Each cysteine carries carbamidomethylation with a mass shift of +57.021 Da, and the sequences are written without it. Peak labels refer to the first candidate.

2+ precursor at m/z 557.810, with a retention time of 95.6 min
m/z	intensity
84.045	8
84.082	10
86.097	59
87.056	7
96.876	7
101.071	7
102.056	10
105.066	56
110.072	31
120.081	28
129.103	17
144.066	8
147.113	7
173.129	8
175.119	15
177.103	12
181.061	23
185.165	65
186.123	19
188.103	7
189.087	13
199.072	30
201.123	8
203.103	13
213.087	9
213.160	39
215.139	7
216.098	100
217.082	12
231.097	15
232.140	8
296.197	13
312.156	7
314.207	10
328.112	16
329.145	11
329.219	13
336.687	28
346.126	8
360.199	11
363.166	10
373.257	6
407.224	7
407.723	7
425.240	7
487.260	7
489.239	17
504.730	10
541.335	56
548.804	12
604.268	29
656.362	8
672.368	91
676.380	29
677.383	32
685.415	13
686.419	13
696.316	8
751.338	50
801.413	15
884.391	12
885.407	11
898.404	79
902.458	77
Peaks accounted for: 175.119 is y1+; 373.257 is y3+; 672.368 is y6+; 336.687 is y6++; 801.413 is y7+; 902.458 is y8+; 213.160 is b2+; 314.207 is b3+; 296.197 is b3-H2O+; 425.240 is b4-H2O+; 185.165 is a2+; 548.804 is p-H2O++; 84.045 is imm. E-H2O; 86.097 is imm. L/I; 102.056 is imm. E
Peptide call: VLTEPSDVVR
Probability correct: 99%
PTMs: none
Elemental formula: C48H83N13O17
Theoretical neutral mass: 1113.6030 Da
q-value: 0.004
Peptide ends: one end was not made by the enzyme

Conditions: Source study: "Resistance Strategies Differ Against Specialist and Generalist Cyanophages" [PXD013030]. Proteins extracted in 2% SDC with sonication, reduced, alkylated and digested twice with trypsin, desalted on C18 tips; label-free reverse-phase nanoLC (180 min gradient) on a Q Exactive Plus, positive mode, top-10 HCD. Experimental condition: organism: Synechococcus; treatment: cyanophage infection. The proteins had been digested by trypsin. Frag. method: HCD.